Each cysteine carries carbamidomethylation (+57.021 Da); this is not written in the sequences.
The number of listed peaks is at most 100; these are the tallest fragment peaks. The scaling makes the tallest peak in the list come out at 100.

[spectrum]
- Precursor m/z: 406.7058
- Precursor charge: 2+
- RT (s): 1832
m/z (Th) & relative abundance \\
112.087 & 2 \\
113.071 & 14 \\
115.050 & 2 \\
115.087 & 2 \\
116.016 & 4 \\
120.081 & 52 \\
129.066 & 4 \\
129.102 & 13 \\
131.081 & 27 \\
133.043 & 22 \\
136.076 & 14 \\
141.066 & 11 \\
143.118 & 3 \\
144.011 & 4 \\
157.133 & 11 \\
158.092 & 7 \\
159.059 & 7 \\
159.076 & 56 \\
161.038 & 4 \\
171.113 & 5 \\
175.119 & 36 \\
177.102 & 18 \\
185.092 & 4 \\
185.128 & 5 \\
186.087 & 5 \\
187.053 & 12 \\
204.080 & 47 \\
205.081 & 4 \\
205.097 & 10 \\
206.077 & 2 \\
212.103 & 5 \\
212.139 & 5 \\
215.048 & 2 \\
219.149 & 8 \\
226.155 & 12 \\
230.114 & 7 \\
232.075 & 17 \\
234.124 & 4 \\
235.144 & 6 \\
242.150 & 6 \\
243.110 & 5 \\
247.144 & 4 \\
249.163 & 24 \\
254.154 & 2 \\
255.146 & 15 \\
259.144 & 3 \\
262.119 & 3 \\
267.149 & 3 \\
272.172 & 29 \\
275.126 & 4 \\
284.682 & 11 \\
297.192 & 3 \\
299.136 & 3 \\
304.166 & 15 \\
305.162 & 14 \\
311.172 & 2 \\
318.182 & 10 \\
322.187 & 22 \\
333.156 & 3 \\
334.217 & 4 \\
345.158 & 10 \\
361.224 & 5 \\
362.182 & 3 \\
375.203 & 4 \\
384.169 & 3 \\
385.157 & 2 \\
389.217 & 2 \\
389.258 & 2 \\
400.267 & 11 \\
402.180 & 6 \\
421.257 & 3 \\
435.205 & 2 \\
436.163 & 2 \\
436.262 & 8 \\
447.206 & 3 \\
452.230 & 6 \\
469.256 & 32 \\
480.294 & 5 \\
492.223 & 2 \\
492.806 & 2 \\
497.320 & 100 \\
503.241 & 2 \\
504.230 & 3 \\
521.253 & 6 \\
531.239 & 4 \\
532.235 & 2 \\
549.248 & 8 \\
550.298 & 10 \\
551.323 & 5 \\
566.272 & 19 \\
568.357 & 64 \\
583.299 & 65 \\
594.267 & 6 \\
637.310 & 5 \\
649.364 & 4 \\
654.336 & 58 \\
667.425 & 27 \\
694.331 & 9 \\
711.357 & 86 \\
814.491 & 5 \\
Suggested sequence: TGANFFR (confidence 99%)
Elemental formula: C37H53N11O10 | Matched intensity: 43% | Bonds covered: 6 of 6 | Observed mass: 811.397 Da
Matched peaks: immonium R-NH3 = 112.09 | immonium F = 120.08 | internal GA = 129.07 | a2 = 131.08 | b2-H2O = 141.07 | y1-NH3 = 158.09 | b2 = 159.08 | y1 = 175.12 | internal AN = 186.09 | b3-H2O = 212.10 | b3 = 230.11 | internal NF-CO = 234.12 | internal GAN = 243.11 | internal NF = 262.12 | y2-NH3 = 305.16 | y2 = 322.19 | internal ANF = 333.16 | y3-NH3 = 452.23 | y3 = 469.26 | y4-NH3 = 566.27 | y4 = 583.30 | y5-NH3 = 637.31 | y5 = 654.34 | y6-NH3 = 694.33 | y6 = 711.36

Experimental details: The protease here was trypsin. Run on LTQ Orbitrap, fragmented with HCD.